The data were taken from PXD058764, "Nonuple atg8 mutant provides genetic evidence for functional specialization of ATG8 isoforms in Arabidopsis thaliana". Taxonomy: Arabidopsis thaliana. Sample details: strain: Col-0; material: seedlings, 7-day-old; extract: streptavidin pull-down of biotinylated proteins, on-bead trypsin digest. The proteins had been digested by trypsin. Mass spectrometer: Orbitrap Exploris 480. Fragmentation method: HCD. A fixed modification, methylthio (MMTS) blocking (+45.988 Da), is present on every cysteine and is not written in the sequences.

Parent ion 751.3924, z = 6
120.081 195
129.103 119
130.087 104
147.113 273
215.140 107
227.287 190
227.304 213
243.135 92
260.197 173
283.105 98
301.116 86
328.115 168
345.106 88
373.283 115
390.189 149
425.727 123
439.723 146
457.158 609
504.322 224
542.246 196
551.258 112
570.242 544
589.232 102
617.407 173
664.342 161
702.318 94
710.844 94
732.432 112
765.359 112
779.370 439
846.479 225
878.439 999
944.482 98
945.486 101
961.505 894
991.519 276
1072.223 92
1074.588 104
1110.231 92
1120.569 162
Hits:
1. LGEHNIDVLEGNEQFINAAK[Dimethyl]IITHPNFNGNTLDNDIMLIK | 30%
2. something else | 70%
Observed mass: 4502.311 Da
Labelled peaks:
120.081 → F immonium
129.103 → y1-H2O
130.087 → y1-NH3
147.113 → y1
215.140 → int IT
243.135 → int LE
260.197 → y2
283.105 → int EGN-H2O
301.116 → int EGN
345.106 → int DND
373.283 → y3
390.189 → b7^2
439.723 → b8^2
504.322 → y4
551.258 → b5
617.407 → y5
664.342 → b6
710.844 → b13^2
732.432 → y6
779.370 → b7
846.479 → y7
878.439 → b8
944.482 → y8-NH3
945.486 → y8-NH3 isotope
961.505 → y8
991.519 → b9
1072.223 → b29^3
1074.588 → y9
1110.231 → b30^3
1120.569 → b10